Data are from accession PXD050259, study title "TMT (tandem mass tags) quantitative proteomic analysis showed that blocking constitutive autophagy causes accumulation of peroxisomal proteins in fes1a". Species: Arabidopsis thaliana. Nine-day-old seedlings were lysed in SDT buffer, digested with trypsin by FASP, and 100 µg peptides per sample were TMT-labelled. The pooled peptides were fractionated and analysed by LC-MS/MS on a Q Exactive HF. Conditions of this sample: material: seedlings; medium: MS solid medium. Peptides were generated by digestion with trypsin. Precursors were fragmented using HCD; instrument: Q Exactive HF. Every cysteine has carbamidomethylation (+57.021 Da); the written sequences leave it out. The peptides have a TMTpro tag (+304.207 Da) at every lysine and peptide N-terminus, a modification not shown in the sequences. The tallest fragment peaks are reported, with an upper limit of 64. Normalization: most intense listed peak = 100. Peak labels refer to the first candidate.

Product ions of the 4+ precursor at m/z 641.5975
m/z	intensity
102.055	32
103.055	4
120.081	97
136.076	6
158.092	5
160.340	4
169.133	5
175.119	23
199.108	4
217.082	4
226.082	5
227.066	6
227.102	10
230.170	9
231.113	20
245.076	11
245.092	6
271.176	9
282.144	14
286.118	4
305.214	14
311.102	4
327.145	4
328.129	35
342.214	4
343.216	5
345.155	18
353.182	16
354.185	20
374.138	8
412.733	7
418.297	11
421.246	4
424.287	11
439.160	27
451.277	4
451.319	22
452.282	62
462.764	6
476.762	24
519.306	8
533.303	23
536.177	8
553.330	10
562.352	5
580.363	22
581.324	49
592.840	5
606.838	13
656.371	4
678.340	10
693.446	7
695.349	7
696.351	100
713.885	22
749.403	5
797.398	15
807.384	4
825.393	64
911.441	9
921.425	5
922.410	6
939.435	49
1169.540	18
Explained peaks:
m/z 451.319: y1
m/z 580.363: y2
m/z 693.446: y3
m/z 418.297: b1
m/z 412.733: b5^2
m/z 476.762: b6^2
m/z 533.303: b7^2
m/z 606.838: b8^2
m/z 656.371: b9^2
m/z 713.885: b10^2
m/z 749.403: b11^2
m/z 562.352: y2-H2O
m/z 374.138: PEM[Oxidation] internal
m/z 102.055: immonium E
m/z 120.081: immonium F
m/z 305.214: intact tag
Suggested sequence: LPHGDQLFVDAPEM[Oxidation]IEK
How sure: 99%
Alternatives: none in contention
Mods: oxidation on M14 | Monoisotopic mass: 2562.3649 Da | Precursor error: -1.6 ppm | Order taken from the database: P2-D5, P12-M14